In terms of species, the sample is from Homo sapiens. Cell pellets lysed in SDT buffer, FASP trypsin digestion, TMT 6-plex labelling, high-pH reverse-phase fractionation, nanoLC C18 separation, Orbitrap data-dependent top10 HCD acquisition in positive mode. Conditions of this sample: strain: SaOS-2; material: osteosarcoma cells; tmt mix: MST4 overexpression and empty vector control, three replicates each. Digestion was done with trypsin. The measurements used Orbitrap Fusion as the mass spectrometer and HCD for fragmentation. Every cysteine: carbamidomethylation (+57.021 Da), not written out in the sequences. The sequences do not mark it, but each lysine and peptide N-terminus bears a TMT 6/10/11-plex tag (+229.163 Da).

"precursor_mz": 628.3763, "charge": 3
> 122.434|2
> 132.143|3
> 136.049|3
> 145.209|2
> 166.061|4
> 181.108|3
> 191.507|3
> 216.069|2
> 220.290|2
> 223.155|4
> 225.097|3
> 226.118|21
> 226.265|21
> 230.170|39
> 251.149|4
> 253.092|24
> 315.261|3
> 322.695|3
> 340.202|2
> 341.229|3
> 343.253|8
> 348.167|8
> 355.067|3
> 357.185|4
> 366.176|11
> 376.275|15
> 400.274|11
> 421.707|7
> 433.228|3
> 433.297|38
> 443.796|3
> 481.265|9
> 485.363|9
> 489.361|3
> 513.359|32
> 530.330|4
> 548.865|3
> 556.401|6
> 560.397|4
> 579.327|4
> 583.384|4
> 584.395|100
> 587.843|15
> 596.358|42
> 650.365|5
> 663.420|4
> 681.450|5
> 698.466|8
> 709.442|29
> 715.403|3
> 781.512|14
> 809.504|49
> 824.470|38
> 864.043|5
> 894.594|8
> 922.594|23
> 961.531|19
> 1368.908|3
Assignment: LGLAPQIHDLYGK
Conf.: 99%
Calculated mass: 1882.1082 Da
Error: -0.6 ppm
Bond coverage: 12 of 12
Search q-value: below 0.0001
From protein: Ras GTPase-activating-like protein IQGAP3 (IQGAP3, Q86VI3)
Stretches of unproven order: none
Peak assignments: 584.395: b4; 809.504: b6; 596.358: y3; 230.170: whole tag; 824.470: y5; 433.297: y2; 513.359: b3; 709.442: y4; 253.092: int. HD; 922.594: b7; 226.118: int. PQ; 961.531: y6; 376.275: y1; 587.843: b9²⁺; 781.512: a6; 366.176: int. IHD; 400.274: b2; 481.265: y6²⁺; 485.363: a3; 894.594: a7; 343.253: b1; 556.401: a4; 650.365: y9²⁺; 681.450: b5; 579.327: y3-NH3; 251.149: int. IH; 530.330: b8²⁺; 223.155: int. IH-CO; 315.261: a1; 225.097: int. HD-CO